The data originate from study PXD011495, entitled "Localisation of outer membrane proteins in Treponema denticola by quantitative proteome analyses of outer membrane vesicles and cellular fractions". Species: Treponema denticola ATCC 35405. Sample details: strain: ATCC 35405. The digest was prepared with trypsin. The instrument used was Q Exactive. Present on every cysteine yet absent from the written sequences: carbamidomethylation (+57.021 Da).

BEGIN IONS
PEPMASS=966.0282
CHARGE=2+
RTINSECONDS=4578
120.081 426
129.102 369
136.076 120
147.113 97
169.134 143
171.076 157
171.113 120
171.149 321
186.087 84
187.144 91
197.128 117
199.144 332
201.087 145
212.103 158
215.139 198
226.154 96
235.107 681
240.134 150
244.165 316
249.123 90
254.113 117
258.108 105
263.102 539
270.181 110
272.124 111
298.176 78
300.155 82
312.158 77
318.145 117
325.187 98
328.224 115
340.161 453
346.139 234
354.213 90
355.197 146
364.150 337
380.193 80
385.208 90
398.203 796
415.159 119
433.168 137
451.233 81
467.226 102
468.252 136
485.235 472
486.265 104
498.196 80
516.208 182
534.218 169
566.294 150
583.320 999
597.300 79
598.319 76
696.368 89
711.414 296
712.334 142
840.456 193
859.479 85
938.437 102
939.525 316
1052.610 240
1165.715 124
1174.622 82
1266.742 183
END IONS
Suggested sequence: DFTSTLTLIVEKPNQPK - 99%
Modified residues: none; Chemical formula: C87H143N21O28; Precursor error: +0.4 ppm; Intensity explained: 59%; Bond coverage: 11 of 16; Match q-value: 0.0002; Source protein: Uncharacterized protein TP-0789 domain-containing protein (TDE_1849, Q73LL3); Protein positions: 48-64; Species: Treponema denticola; Residues the ladder does not order: D1-F2, S4-L6, T7-L8, N14-Q15
Peak labels: y1 147.11, y2 244.17, y4 486.27, y5 583.32, y6 711.41, y7 840.46, y8 939.53, y9 1052.61, y11 1266.74, b2 263.10, b3 364.15, y1-H2O 129.10, y2-H2O 226.15, y3-H2O 354.21, y3-NH3 355.20, y4-H2O 468.25, y5-NH3 566.29, b3-H2O 346.14, b4-H2O 433.17, b5-H2O 534.22, a2 235.11, internal-TL-CO 187.14, internal-TL-H2O 197.13, internal-PN 212.10, internal-TL 215.14, internal-FT 249.12, internal-LTL 328.22, internal-PNQ 340.16, imm(F) 120.08